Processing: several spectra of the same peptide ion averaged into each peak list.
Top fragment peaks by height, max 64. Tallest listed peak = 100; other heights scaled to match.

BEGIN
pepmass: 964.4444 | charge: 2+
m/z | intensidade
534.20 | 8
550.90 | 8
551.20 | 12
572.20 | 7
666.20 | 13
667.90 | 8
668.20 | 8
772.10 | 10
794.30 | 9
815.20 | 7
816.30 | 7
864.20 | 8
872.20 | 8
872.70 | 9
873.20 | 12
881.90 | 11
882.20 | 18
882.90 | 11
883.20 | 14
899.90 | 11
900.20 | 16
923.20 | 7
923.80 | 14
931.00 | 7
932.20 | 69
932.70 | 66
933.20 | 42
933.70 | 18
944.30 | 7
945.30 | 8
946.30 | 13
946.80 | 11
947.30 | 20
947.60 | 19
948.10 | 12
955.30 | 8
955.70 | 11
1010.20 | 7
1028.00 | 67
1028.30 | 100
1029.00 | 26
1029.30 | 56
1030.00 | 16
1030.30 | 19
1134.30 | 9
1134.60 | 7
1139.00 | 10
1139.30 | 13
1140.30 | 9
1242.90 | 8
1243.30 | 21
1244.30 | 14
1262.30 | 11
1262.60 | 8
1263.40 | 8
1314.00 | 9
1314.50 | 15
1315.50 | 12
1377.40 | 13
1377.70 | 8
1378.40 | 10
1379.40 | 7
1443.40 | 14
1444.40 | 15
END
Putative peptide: ALNSVEASQPHQDQM(+15.99)EK
Match confidence: 0.99
Mods: oxidation on M15; Monoisotopic mass: 1926.8742 Da; Intensity explained: 33%; Taxon: Escherichia coli; Order not fixed by the main ion series: A1-N3, S4-V5, P10-H11, Q14-K17
Peak identities: 550.90 is y4, 666.20 is y5, 668.20 is b7-NH3, 772.10 is b8, 815.20 is y14^2, 872.20 is y15^2 or a9, 882.20 is b9-H2O, 900.20 is b9, 955.30 is precursor-H2O^2, 1010.20 is y8-H2O, 1028.30 is y8, 1134.30 is b11, 1139.30 is y9-NH3, 1140.30 is y9-NH3 iso1, 1243.30 is y10, 1244.30 is y10 iso1, 1262.30 is b12, 1314.50 is y11, 1315.50 is y11 iso1, 1377.40 is b13, 1443.40 is y12, 1444.40 is y12 iso1

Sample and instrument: The material is from Escherichia coli. Fragment ions were generated by CID. The fragment scans are low resolution (about ±0.5 m/z).